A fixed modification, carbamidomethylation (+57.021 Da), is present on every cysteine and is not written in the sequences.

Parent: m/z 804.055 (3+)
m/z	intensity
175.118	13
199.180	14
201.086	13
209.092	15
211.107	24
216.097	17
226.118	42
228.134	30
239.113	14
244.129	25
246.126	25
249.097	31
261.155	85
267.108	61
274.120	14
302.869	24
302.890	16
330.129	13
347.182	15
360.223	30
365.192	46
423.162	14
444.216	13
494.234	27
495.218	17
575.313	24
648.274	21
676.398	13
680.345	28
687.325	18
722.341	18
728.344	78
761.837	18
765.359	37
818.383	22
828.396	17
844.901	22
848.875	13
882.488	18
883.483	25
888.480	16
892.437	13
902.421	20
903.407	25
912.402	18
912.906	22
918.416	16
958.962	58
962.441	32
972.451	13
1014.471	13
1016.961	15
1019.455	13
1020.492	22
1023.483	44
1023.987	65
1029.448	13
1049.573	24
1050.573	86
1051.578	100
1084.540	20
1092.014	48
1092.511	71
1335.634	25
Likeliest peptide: VQHELDEAEERADIAESQVNK, probability 99%
Molecular formula: C99H160N30O40; Monoisotopic mass: 2409.1408 Da; Explained intensity: 50%; Cleavages seen: 11 of 20; Measured neutral mass: 2409.143 Da
Explained peaks: y2 at 261.155, y19+++ at 728.344, y19++ 13C at 1092.511, y18++ 13C at 1023.987, y17++ at 958.962, y19++ at 1092.014, b3 at 365.192, y18++ at 1023.483, b2 at 228.134, y3 at 360.223, y12++ at 680.345, b4 at 494.234, y2-NH3 at 244.129, y5 at 575.313, b2-NH3 at 211.107, b14++ at 818.383, y15++ at 844.901, y16++ at 902.421, b13++ at 761.837, y6-NH3 at 687.325, b6 at 722.341, HELD internal at 495.218, b16++ at 918.416, y8 at 888.480, b18-H2O++ at 1016.961, b3-H2O at 347.182, y18-H2O++ at 1014.471, EAE internal at 330.129

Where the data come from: Origin (species): Mus musculus. Conditions of this sample: treatment: IgG control pull-down. Peptides were produced with trypsin as the protease. Run on Q Exactive, fragmented with HCD.